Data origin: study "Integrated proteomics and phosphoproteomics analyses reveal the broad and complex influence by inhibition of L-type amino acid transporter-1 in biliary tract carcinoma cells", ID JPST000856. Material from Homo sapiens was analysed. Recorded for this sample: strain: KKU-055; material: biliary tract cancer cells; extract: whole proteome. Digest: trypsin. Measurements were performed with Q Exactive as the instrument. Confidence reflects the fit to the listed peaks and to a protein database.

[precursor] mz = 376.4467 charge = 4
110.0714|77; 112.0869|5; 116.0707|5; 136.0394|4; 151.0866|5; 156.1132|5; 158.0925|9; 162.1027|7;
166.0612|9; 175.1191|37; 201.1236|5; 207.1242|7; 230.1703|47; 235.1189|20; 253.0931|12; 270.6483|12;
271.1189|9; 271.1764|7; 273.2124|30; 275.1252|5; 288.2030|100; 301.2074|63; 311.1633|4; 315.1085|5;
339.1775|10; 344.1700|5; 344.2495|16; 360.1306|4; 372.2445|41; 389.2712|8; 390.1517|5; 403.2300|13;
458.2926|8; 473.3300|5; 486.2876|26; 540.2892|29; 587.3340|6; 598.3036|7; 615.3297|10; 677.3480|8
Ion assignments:
110.07	immonium H
112.09	immonium R-17
158.09	y1-17
175.12	y1
207.12	internal PH-28
230.17	cleaved tag
235.12	internal PH
253.09	internal HD
270.65	y4^2+
271.18	y2-17
273.21	a1
275.13	internal HH
288.20	y2
301.21	b1
339.18	y5^2+
344.25	a2
372.24	b2
390.15	internal HHD
403.23	y3
458.29	a3
486.29	b3
540.29	y4
587.33	a4
598.30	b4-17
615.33	b4
677.35	y5
Top candidate: (tmt)-AANENPHHDIR
Confidence in the match: 99%
Other candidates: none in contention
PTMs: a TMT 6/10/11-plex tag on the N-terminus
Calculated mass: 1501.7589 Da
Intensity explained: 88%
Bonds covered: 9 of 10
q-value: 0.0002
Measured neutral mass: 1501.758 Da
Order not shown by the fragments: N5-P6